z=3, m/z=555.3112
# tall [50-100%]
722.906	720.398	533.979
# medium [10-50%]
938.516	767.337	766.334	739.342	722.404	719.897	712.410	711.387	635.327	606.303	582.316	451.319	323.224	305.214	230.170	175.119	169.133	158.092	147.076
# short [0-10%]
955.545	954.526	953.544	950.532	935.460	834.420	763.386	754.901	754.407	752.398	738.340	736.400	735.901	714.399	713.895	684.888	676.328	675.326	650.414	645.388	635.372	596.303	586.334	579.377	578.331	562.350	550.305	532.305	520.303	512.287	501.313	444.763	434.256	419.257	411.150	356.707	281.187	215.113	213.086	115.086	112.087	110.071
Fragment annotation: 175.12 [y1 +R], 501.31 [y5], 712.41 [y7 +PN], 356.71 [y7^2], 955.55 [y9 +SR], 578.33 [y11^2 +SI], 596.30 [b3 +(tmtpro)-GM(ox)S], 582.32 [b8^2], 158.09 [y1-17], 215.11 [y2-17], 938.52 [y9-17], 532.31 [b3-64], 645.39 [b4-64], 736.40 [b12-18^2], 533.98 [p-64^3], 112.09 [imm(R-17)], 305.21 [whole tag]
Sequence: (tmtpro)-GM(ox)SISRPNAVVGR (confident)
Intensity explained: 31%; Backbone bonds with an ion: 6 of 12; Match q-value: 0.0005; Protein: Beta-1,4-galactosyltransferase 1 (B4GALT1, P15291); Protein's organism: Homo sapiens; Observed mass: 1662.912 Da; Order not fixed by the main ion series: G1-M2, S5-R6, P7-N8, A9-G12

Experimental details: The sample under study is from Homo sapiens. The enzyme used for digestion was trypsin. Acquired on Orbitrap Exploris 480 with HCD.